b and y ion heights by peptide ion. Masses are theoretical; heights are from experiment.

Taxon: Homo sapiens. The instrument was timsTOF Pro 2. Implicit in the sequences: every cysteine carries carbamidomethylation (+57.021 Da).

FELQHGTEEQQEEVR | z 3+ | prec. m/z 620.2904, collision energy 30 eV
1341.6029	50 (y_11)
1204.5441	82 (y_10)
1071.4741	56 (b_9)
942.4316	22 (b_8)
791.8764	72 (y_13^2)
788.3897	86 (y_6)
671.3051	100 (y_11^2)
660.3311	48 (y_5)
655.3198	58 (b_5)
600.2700	50 (b_10^2)
536.2407	82 (b_9^2)
532.2725	42 (y_4)
403.2299	20 (y_3)
390.2024	88 (b_3)
274.1874	56 (y_2)

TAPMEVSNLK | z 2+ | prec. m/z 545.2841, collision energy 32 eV
988.5132	10 (y_9)
917.4761	70 (y_8)
820.4233	8 (y_7)
689.3828	100 (y_6)
560.3402	59 (y_5)
530.2279	7 (b_5)
461.2718	71 (y_4)
374.2398	31 (y_3)
260.1969	51 (y_2)

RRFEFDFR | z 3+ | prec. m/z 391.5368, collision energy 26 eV
860.3937	59 (y_6)
589.3205	39 (b_4)
584.2827	19 (y_4)
426.2116	100 (b_6^2)
368.6981	22 (b_5^2)
322.1874	96 (y_2)

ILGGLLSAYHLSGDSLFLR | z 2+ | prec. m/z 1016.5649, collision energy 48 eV
1578.8275	22 (y_14)
1397.7423	22 (b_14)
1378.7114	47 (y_12)
1307.6743	73 (y_11)
1225.6940	47 (b_12)
1144.6110	71 (y_10)
1025.5779	24 (b_10)
1007.5520	20 (y_9)
635.3875	43 (y_5)
454.3024	100 (b_5)
341.2183	92 (b_4)

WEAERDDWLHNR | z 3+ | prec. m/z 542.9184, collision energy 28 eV
1088.4432	30 (b_8)
902.3639	15 (b_7)
725.3842	72 (y_5)
720.8344	100 (y_11^2)
672.3100	16 (b_5)
656.3130	58 (y_10^2)
620.7945	61 (y_9^2)
556.2732	30 (y_8^2)
544.7252	16 (b_8^2)
539.3049	35 (y_4)
478.2227	31 (y_7^2)
426.2208	57 (y_3)
316.1292	14 (b_2)
289.1619	15 (y_2)

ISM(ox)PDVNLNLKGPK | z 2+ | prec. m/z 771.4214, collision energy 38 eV
1194.6841	9 (y_11)
883.5359	64 (y_8)
773.3498	33 (b_7)
769.4930	12 (y_7)
659.3069	100 (b_6)
348.1588	41 (b_3)

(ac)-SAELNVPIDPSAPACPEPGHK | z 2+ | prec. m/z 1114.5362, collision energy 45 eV
1572.7476	93 (y_15)
1564.7312	85 (b_15)
1247.5837	95 (y_12)
1063.4989	17 (y_10)
824.3719	36 (y_7)
664.3413	22 (y_6)
656.3250	76 (b_6)
557.2566	37 (b_5)
443.2137	49 (b_4)
330.1296	100 (b_3)